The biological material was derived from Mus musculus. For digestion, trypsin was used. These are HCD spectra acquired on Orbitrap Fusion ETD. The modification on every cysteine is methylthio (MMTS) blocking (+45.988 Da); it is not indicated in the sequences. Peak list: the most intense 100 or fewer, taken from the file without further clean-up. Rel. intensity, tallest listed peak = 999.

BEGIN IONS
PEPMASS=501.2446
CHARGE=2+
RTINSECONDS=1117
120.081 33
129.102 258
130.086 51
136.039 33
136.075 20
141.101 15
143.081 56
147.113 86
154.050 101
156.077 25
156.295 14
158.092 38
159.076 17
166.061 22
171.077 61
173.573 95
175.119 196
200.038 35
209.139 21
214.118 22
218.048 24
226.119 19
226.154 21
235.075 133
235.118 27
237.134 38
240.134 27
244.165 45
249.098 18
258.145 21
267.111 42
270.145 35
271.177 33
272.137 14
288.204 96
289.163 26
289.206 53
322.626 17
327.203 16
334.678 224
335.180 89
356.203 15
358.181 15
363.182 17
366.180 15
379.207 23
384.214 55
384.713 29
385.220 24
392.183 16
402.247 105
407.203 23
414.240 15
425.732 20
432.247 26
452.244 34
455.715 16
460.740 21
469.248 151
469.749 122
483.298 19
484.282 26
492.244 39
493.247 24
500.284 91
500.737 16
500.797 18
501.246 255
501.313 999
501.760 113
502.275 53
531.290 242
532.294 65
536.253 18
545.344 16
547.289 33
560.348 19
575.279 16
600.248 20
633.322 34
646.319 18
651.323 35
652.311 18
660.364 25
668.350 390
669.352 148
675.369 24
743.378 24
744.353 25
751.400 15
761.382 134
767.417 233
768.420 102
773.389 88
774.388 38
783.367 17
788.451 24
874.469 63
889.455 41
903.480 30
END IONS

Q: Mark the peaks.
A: {"175.119": "y1", "289.163": "y2", "402.247": "y3", "531.290": "y4", "668.350": "y5", "334.678": "y5(2+)", "767.417": "y6", "384.214": "y6(2+)", "235.075": "b2", "600.248": "b5", "158.092": "y1-17", "272.137": "y2-17", "651.323": "y5-17", "171.077": "b2-64", "270.145": "b3-64", "407.203": "b4-64", "469.248": "prec-64(2+)", "492.244": "prec-18(2+)", "501.246": "prec(2+)", "366.180": "internal-VHE", "335.180": "y5(2+) M+1", "384.713": "y6(2+) M+1", "469.749": "prec-64(2+) M+1", "532.294": "y4 M+1", "669.352": "y5 M+1", "768.420": "y6 M+1"}

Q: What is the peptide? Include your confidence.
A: SM[Oxidation]VHELNR
Estimated confidence: 0.99
Other contenders: nothing close

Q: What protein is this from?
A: Protein transport protein Sec61 subunit alpha isoform 2 (Sec61a2, Q9JLR1), residues 408 to 415 (not unique: other genes encoding it, 1).

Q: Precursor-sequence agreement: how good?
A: Theoretical m/z 501.2453; mass error -1.4 ppm.

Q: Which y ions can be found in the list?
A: y1, y2, y3, y4, y5 and y6.

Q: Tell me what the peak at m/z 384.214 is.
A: For m/z 384.214, the assignment is y6(2+): the last 6 residues (VHELNR), charge 2+.